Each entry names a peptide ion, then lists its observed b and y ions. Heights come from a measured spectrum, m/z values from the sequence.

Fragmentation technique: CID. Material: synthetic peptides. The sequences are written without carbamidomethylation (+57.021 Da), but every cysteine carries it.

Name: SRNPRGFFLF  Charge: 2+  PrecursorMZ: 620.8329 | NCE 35
244.140 16 = b2
279.170 15 = y2
306.172 12 = b5^2
334.683 5 = b6^2
358.183 19 = b3
408.217 6 = b7^2
426.239 11 = y3
442.245 4 = y7^2
455.236 10 = b4
481.751 41 = b8^2
538.293 100 = b9^2
573.307 2 = y4
577.317 10 = y9^2
611.337 41 = b5
630.329 1 = y5
668.359 2 = b6
786.430 2 = y6
815.427 3 = b7
883.482 49 = y7
962.495 7 = b8
997.525 40 = y8
1075.580 8 = b9
1153.626 1 = y9

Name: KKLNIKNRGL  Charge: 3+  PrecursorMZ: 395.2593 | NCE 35
129.102 10 = b2^2
132.102 1 = y1
185.644 1 = b3^2
189.123 1 = y2
230.137 1 = y4^2
242.666 1 = b4^2
257.197 1 = b2
294.185 3 = y5^2
299.208 1 = b5^2
345.224 2 = y3
350.727 6 = y6^2
363.255 6 = b6^2
370.281 2 = b3
407.748 2 = y7^2
420.277 1 = b7^2
459.267 16 = y4
464.290 30 = y8^2
484.324 2 = b4
498.327 1 = b8^2
526.838 5 = b9^2
528.338 100 = y9^2
587.362 5 = y5
597.408 3 = b5
700.446 1 = y6
814.489 1 = y7
927.573 1 = y8

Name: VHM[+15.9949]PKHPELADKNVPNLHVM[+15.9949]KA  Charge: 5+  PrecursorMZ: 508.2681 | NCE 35
183.096 1 = y3^2
201.109 1 = y5^3
218.150 3 = y2
232.631 1 = y4^2
237.135 24 = b2
238.804 1 = y6^3
241.115 1 = b4^2
276.818 1 = y7^3
301.160 4 = y5^2
305.163 2 = b5^2
309.169 3 = y8^3
324.829 2 = b8^3
342.192 3 = y9^3
357.702 3 = y6^2
362.524 1 = b9^3
365.185 16 = y3
373.692 7 = b6^2
380.206 4 = y10^3
384.170 14 = b3
386.203 3 = b10^3
414.723 3 = y7^2
422.218 1 = b7^2
422.904 19 = y11^3
461.247 15 = y12^3
463.250 100 = y8^2
464.254 26 = y4
467.243 12 = b12^3
481.223 13 = b4
484.926 23 = y13^3
486.740 23 = b8^2
512.784 5 = y9^2
522.620 11 = y14^3
538.280 21 = b14^3
543.282 5 = b9^2
565.635 6 = y15^3
569.805 26 = y10^2
570.631 6 = b15^3
578.800 15 = b10^2
601.313 17 = y5
609.318 19 = b5
633.853 5 = y11^2
636.314 39 = b11^2
643.672 19 = y17^3
646.340 11 = b17^3
686.370 3 = y18^3
691.366 2 = y12^2
692.027 9 = b18^3
700.361 31 = b12^2
714.397 4 = y6
718.721 3 = y19^3
725.049 1 = b19^3
726.885 4 = y13^2
746.377 3 = b6
757.383 3 = b13^2
783.427 6 = y14^2
806.917 2 = b14^2
813.419 1 = y21^3
828.440 2 = y7
843.429 1 = b7
855.443 1 = b15^2
896.475 2 = y16^2
912.465 1 = b16^2
925.492 9 = y8
969.007 1 = b17^2
972.472 1 = b8
1024.561 1 = y9
1037.536 1 = b18^2
1077.578 1 = y19^2
1085.556 1 = b9
1138.604 1 = y10
1156.593 1 = b10
1271.620 1 = b11

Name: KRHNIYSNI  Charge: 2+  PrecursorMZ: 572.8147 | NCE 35
246.145 11 = y2
268.656 4 = b4^2
285.203 12 = b2
325.198 4 = b5^2
333.177 6 = y3
406.730 12 = b6^2
422.262 7 = b3
430.717 1 = y7^2
450.246 16 = b7^2
496.240 18 = y4
507.267 100 = b8^2
536.305 9 = b4
609.324 5 = y5
649.389 36 = b5
723.367 2 = y6
812.453 29 = b6
860.426 11 = y7
899.485 5 = b7
1016.527 3 = y8

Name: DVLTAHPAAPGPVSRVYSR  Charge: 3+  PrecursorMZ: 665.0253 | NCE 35
213.111 1 = y3^2
215.103 3 = b2
262.151 1 = y2
328.187 2 = b3
340.696 1 = y5^2
384.212 1 = y6^2
403.214 1 = b8^2
425.214 1 = y3
429.234 3 = b4
482.272 9 = y8^2
500.271 3 = b5
510.783 1 = y9^2
524.283 2 = y4
559.309 12 = y10^2
564.296 1 = b12^2
594.828 8 = y11^2
613.830 1 = b13^2
630.346 10 = y12^2
637.330 21 = b6
657.346 1 = b14^2
678.873 100 = y13^2
734.383 1 = b7
735.397 1 = b15^2
747.402 37 = y14^2
767.416 1 = y6
782.921 29 = y15^2
784.931 1 = b16^2
805.420 1 = b8
833.445 33 = y16^2
866.462 1 = b17^2
866.484 1 = y7
876.457 3 = b9
889.987 17 = y17^2
909.979 2 = b18^2
939.521 1 = y18^2
963.537 1 = y8
973.510 1 = b10
1020.559 1 = y9
1030.532 1 = b11
1117.611 1 = y10
1127.584 1 = b12
1188.648 1 = y11
1226.653 1 = b13
1259.686 1 = y12
1313.685 1 = b14
1356.738 1 = y13